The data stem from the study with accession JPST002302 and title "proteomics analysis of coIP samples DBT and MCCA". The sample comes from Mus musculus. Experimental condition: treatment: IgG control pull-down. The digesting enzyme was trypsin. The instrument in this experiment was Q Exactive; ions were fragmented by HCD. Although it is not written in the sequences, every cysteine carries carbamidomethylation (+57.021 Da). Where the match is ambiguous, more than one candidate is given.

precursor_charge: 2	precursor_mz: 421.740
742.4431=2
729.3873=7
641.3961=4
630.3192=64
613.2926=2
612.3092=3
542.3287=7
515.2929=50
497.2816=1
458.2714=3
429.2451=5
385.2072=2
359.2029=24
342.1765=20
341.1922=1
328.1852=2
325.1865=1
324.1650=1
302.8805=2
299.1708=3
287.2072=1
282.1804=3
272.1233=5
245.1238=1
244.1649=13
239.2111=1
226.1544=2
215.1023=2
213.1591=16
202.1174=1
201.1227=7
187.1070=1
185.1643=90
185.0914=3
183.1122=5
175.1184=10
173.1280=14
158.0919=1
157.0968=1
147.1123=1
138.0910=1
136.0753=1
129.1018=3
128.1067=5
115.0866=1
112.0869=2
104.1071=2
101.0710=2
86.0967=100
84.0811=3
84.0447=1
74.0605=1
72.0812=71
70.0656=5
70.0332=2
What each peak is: y1 +R at 175.1184, y3 +PS at 359.2029, y4 +V at 458.2714, y5 +G at 515.2929, y6 +D at 630.3192, y7 +V at 729.3873, b2 +LV at 213.1591, b3 +D at 328.1852, b4 +G at 385.2072, y1-NH3 at 158.0919, y2-NH3 at 245.1238, y3-H2O at 341.1922, y3-NH3 at 342.1765, y5-H2O at 497.2816, y6-H2O at 612.3092, y6-NH3 at 613.2926, a2 at 185.1643, internal GV-CO at 129.1018, internal GV at 157.0968, internal PS at 185.0914, internal VD-CO at 187.1070, internal VD at 215.1023, internal VDG at 272.1233, immonium P at 70.0656, immonium V at 72.0812, immonium L/I at 86.0967, immonium R-NH3 at 112.0869
Rank 1: LVDGVPSR
Reliability: confident
PTMs: none
Calculated monoisotopic mass: 841.4658 Da
Matched intensity: 84%
Bonds covered: 6 of 7
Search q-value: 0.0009
Order not fixed by the main ion series: P6-S7